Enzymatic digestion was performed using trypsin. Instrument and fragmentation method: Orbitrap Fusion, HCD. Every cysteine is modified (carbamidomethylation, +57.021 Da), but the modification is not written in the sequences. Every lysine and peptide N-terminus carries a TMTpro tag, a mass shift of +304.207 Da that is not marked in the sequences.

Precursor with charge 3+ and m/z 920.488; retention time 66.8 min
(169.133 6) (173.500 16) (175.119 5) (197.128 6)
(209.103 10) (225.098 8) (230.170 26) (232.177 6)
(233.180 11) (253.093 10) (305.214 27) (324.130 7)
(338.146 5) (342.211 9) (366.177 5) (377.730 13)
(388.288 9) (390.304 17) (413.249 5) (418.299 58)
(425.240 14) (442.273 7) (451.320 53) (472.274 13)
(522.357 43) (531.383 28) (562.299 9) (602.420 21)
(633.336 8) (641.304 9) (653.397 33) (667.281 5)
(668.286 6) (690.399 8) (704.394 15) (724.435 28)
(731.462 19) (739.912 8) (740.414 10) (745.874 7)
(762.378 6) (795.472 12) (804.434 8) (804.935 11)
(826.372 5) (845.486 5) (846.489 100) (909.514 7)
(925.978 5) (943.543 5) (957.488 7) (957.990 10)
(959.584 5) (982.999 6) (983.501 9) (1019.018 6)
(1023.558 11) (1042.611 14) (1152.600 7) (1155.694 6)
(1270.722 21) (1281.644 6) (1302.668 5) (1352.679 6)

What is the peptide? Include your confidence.
LLAEDPVLDHAEENNAAMAK
Confidence: very strong, 99%
Other possibilities: n/a

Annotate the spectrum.
451.320 y1
522.357 y2
653.397 y3
724.435 y4
795.472 y5
909.514 y6
1023.558 y7
1152.600 y8
1281.644 y9
1352.679 y10
957.488 y15 2+
418.299 b1
531.383 b2
602.420 b3
731.462 b4
846.489 b5
943.543 b6
1042.611 b7
1155.694 b8
1270.722 b9
704.394 b10 2+
739.912 b11 2+
804.434 b12 2+
925.978 b14 2+
982.999 b15 2+
390.304 a1
169.133 internal PV-CO
197.128 internal PV
209.103 internal HA
225.098 internal DH-CO
253.093 internal DH
324.130 internal DHA
338.146 internal HAE
366.177 internal LDH
425.240 internal DPVL
562.299 internal PVLDH
633.336 internal PVLDHA
305.214 whole tag
740.414 b11 2+ isotope
804.935 b12 2+ isotope
957.990 y15 2+ isotope
983.501 b15 2+ isotope